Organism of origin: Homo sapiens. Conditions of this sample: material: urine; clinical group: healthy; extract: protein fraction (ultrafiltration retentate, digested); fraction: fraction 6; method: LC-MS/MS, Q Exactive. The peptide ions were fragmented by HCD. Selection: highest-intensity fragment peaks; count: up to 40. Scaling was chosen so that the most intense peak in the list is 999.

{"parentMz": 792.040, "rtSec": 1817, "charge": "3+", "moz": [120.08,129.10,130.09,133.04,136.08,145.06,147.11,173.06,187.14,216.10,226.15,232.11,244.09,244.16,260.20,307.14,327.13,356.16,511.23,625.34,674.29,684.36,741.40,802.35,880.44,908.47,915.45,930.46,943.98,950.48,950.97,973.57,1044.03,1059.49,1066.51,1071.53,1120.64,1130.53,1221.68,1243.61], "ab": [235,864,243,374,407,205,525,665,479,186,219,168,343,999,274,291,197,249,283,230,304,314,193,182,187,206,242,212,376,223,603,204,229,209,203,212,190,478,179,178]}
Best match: (carb)-EATEAAKC(cam)NLLAEKQYGFC(cam)K
Match confidence: 0.90
Next best: none found
Modifications: carbamylation on the N-terminus, carbamidomethylation on C8 and carbamidomethylation on C19; Molecular formula: C101H160N28O34S2; Calculated mass: 2373.1093 Da; Bond coverage: 12 of 19; Protein: Alpha-2-HS-glycoprotein (AHSG, P02765); Observed mass: 2373.098 Da
Peak identities: 129.10 y1-H2O, 173.06 b1, 950.97 y16++, 147.11 y1, 1130.53 y9, 136.08 Y immonium, 133.04 C(cam) immonium, 244.09 b2, 307.14 y2, 511.23 y4, 130.09 y1-NH3, 915.45 y15++, 120.08 F immonium, 930.46 y7, 1059.49 y8, 145.06 a1, 327.13 b3-H2O, 216.10 a2, 802.35 y6, 1243.61 y10